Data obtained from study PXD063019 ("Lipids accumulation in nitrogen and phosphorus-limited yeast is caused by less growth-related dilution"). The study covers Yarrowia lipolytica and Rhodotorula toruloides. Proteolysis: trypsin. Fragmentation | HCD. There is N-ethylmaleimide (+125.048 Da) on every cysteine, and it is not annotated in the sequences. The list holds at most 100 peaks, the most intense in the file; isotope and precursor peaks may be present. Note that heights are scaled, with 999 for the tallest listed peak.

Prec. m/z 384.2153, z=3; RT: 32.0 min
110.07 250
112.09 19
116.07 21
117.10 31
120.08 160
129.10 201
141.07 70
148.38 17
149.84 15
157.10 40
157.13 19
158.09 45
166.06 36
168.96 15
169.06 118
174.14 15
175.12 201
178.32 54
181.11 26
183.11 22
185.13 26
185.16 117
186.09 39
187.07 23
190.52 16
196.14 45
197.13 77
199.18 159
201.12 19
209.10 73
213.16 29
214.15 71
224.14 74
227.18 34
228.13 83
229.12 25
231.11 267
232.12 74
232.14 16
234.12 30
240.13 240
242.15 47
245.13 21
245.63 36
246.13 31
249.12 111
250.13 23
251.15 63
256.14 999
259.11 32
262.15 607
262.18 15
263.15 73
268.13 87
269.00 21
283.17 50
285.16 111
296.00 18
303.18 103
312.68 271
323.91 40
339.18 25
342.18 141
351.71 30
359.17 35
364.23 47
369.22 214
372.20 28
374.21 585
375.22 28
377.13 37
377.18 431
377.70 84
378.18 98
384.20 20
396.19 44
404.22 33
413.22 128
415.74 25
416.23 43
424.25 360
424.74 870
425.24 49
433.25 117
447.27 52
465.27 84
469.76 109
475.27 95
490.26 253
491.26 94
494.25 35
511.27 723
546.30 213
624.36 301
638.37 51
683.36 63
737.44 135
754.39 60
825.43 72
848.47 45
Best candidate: EGVQLIHAQR (firm, 99%)
Elemental formula: C49H83N17O15 | Precursor mass error: -1.2 ppm | Measured neutral mass: 1149.624 Da
Peak annotations:
175.12 y1+
303.18 y2+
374.21 y3+
511.27 y4+
256.14 y4++
624.36 y5+
312.68 y5++
737.44 y6+
369.22 y6++
433.25 y7++
187.07 b2+
158.09 y1-NH3+
494.25 y4-NH3+
169.06 b2-H2O+
268.13 b3-H2O+
396.19 b4-H2O+
416.23 b8-NH3++
129.10 int. GV-CO
157.10 int. GV
181.11 int. HA-CO
199.18 int. LI-CO
209.10 int. HA
214.15 int. QL-CO
227.18 int. LI
228.13 int. VQ
242.15 int. QL
251.15 int. IH
285.16 int. GVQ
364.23 int. LIH
110.07 immonium H
112.09 immonium R-NH3
Probable co-eluting peptide: VLIAAHGNSLR, 3+, precursor 384.23. Ions: b2+ 213.16, y5+ 546.30, y6+ 683.36, y7+ 754.39, y8+ 825.43